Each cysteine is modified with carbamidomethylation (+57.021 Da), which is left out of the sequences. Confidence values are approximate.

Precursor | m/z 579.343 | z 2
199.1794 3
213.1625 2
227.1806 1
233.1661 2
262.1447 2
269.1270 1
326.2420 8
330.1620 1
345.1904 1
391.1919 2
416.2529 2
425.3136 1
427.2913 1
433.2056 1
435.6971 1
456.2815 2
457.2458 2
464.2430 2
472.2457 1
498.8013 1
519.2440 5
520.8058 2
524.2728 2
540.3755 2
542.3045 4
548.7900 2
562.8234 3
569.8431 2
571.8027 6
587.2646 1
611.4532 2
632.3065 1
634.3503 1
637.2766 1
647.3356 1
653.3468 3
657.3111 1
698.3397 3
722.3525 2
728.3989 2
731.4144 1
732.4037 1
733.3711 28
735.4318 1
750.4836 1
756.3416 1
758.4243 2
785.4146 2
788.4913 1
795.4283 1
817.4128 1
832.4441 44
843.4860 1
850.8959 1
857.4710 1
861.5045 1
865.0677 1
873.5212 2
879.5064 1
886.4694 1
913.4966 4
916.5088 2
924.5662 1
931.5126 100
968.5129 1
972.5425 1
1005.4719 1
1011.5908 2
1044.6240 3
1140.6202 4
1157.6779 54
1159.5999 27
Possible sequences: {"LIVVK[+86.0368]QEDK": 0.90}
Modified residues: hydroxyisobutyrylation on K5 | Matched intensity: 67% | Bonds covered: 6 of 8 | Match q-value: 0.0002 | Precursor neutral mass: 1156.671 Da | Order taken from the database: Q6-E7
Labelled peaks: y7 at 931.5126; prec at 1157.6779; y6 at 832.4441; y5 at 733.3711; b3 at 326.2420; y4 at 519.2440; y7-H2O at 913.4966; a2 at 199.1794; internal IV at 213.1625; y7-H2O 2+ at 457.2458; b8 at 1011.5908; y2 at 262.1447; b7-NH3 at 879.5064; b6-NH3 at 750.4836; b4 at 425.3136

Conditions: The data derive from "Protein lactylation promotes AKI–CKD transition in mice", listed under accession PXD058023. The specimen is from Mus musculus. The sample: material: kidney. The protease used was trypsin. Acquired on timsTOF Pro. The peak lists were processed by MaxQuant, which moves fragments of known charge to their 1+ m/z.